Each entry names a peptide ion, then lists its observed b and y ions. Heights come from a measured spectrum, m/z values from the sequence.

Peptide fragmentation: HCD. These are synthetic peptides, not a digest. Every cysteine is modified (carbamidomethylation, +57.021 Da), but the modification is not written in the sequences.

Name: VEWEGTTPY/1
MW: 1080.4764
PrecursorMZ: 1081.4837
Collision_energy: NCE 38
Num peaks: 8
182.081 4 y1
229.118 31 b2
279.134 100 y2
380.182 9 y3
415.198 14 b3
544.240 8 b4
601.262 3 b5
702.309 1 b6

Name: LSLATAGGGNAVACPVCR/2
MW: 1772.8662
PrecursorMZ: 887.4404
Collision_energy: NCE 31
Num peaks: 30
175.119 7 y1
201.123 13 b2
314.207 10 b3
335.150 9 y2
385.245 7 b4
434.218 2 y3
486.292 4 b5
531.271 54 y4
557.329 2 b6
609.279 1 y12++
614.351 2 b7
644.798 1 y13++
691.301 33 y5
695.322 2 y14++
728.394 1 b9
762.339 61 y6
842.437 2 b10
861.407 28 y7
913.474 5 b11
932.444 18 y8
1012.542 2 b12
1046.487 13 y9
1083.579 1 b13
1103.508 19 y10
1160.530 32 y11
1217.551 100 y12
1288.589 53 y13
1389.636 40 y14
1460.673 11 y15
1573.757 1 y16

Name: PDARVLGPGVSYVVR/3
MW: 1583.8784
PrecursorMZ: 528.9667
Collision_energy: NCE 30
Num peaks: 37
175.119 9 y1
213.087 7 b2
220.616 3 b4++
268.663 3 y4++
270.150 3 b5++
274.187 9 y2
284.124 1 b3
312.179 5 y5++
326.692 7 b6++
355.203 9 b7++
361.713 2 y6++
373.256 27 y3
403.730 6 b8++
432.240 40 b9++
438.751 31 y8++
440.225 3 b4
467.261 6 y9++
481.775 12 b10++
525.291 10 b11++
536.319 32 y4
539.294 7 b5
606.822 1 b12++
623.351 100 y5
651.388 8 y12++
652.378 16 b6
656.356 1 b13++
686.907 30 y13++
709.399 40 b7
722.420 13 y6
744.420 62 y14++
779.441 31 y7
863.473 32 b9
876.494 7 y8
933.515 9 y9
962.542 7 b10
1046.599 1 y10
1049.574 2 b11